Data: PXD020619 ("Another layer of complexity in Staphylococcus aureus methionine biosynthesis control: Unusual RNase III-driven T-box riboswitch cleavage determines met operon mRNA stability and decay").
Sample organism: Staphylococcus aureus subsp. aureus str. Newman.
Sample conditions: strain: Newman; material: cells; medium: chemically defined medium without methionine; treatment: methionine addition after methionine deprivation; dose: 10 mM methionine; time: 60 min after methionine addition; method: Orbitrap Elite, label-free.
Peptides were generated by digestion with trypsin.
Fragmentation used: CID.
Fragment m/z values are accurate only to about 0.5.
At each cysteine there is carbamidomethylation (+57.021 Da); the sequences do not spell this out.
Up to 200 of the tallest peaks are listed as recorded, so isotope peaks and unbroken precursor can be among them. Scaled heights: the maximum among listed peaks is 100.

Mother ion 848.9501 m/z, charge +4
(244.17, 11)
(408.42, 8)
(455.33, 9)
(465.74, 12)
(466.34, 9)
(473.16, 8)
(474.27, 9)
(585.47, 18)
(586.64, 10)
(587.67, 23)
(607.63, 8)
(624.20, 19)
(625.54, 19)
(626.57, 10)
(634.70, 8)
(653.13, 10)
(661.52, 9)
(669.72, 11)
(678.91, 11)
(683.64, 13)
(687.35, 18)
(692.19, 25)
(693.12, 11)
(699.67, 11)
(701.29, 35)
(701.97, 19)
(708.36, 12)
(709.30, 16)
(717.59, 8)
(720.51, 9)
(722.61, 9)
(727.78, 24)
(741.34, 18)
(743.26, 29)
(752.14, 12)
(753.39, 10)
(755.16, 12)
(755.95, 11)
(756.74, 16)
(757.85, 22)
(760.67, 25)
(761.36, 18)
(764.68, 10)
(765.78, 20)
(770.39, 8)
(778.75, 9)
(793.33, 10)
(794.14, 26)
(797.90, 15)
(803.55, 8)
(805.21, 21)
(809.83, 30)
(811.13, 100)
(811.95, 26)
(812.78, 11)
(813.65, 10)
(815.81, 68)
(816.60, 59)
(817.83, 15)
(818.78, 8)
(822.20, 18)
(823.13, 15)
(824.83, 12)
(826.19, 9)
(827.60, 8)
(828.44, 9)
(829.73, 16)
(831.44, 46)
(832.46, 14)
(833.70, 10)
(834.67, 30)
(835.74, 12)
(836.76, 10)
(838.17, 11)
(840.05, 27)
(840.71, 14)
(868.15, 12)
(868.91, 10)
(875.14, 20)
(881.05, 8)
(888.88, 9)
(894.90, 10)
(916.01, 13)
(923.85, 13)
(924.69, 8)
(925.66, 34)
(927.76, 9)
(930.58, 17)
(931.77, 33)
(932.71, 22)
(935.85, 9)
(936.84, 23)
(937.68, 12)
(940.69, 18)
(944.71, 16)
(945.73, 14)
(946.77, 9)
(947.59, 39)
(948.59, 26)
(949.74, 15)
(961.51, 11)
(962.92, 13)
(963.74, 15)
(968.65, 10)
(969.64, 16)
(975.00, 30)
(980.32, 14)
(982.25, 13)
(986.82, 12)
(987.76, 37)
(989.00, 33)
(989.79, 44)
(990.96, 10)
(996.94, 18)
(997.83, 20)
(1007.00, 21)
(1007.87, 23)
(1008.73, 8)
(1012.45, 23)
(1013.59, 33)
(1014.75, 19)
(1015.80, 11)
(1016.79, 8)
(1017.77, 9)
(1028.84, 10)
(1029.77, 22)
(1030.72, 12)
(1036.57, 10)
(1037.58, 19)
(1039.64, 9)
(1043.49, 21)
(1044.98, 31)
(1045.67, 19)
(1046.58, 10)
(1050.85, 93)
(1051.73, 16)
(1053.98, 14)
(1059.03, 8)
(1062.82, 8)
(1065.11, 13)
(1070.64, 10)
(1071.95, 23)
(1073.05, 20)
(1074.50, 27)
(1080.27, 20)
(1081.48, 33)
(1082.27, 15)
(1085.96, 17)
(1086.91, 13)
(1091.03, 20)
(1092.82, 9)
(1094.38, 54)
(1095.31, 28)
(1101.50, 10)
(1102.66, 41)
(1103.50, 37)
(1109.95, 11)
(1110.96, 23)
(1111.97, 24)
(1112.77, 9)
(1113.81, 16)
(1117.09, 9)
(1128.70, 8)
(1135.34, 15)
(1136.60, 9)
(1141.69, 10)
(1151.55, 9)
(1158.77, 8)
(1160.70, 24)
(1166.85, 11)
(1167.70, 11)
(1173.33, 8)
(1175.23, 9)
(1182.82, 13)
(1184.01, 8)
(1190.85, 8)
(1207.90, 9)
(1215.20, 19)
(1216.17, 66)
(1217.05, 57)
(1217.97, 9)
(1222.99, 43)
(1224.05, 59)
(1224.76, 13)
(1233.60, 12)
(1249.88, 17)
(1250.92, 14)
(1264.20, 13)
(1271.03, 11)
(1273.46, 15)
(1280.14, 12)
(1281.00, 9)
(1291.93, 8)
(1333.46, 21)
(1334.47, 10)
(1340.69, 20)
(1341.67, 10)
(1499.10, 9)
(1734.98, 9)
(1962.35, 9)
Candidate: HQKPTQLNP(ox)EGGILETEAAIHVSNVQLLDPK - uncertain; else HQKP(ox)TQLNPEGGILETEAAIHVSNVQLLDPK - outside chance; else H(ox)QKPTQLNPEGGILETEAAIHVSNVQLLDPK - outside chance
The site of the modification is ambiguous.
Measured neutral mass: 3391.771 Da
What each peak is (top candidate): y_2 (244.17), y_5 (585.47), y_9 (1013.59), y_11 (1249.88), y_13^2 (717.59), y_16 (1734.98), y_16^2 (868.15), y_19^2 (1045.67), y_21^2 (1102.66), y_23^2 (1224.05), b_6 (720.51), b_8 (947.59), b_22^2 (1190.85), b_25^2 (1340.69), b_29^3 (1050.85), b_4-17 or b_8^2 (474.27), b_9-17 or y_29^3 (1043.49), b_8 iso1 (948.59), y_9 iso1 (1014.75), y_11 iso1 (1250.92)